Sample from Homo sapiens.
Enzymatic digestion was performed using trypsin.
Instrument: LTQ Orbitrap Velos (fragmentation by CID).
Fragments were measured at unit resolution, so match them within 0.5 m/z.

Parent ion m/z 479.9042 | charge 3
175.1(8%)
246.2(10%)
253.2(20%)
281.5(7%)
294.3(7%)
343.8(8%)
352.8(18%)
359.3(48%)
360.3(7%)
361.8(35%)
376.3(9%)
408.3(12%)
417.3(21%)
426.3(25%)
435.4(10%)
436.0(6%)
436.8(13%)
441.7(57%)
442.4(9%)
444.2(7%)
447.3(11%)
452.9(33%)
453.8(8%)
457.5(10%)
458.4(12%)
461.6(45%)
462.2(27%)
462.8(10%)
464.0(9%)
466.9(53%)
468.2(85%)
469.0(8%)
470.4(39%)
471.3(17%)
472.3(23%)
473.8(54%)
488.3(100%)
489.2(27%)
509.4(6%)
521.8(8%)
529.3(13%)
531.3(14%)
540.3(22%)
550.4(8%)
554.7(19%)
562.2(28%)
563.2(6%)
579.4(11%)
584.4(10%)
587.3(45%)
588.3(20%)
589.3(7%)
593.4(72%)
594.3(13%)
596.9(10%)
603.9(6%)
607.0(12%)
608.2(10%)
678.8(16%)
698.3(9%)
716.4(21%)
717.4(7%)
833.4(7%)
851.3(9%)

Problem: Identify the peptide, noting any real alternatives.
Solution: {"DHKPEDEVELAR": "99%"}

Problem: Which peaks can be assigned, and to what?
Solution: 488.3 [y4] | 593.4 [y10++] | 441.7 [y11+++] | 473.8 [p-H2O+++] | 466.9 [b8-H2O++] | 359.3 [y3] | 587.3 [y5] | 361.8 [b6++] | 489.2 [y4 iso1] | 426.3 [b7++] | 540.3 [b9++] | 716.4 [y6] | 417.3 [b7-H2O++] | 588.3 [y5 iso1] | 253.2 [b2] | 352.8 [b6-H2O++] | 531.3 [b9-H2O++] | 529.3 [y9++] | 596.9 [b10++] | 246.2 [y2] | 851.3 [b7] | 175.1 [y1] | 717.4 [y6 iso1] | 294.3 [y5++] | 360.3 [y3 iso1]

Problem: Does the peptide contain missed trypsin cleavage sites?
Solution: Missed sites: 0.

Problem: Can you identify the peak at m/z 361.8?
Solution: The peak at m/z 361.8 is assigned to b6++, which represents the first 6 residues (DHKPED), charge 2+.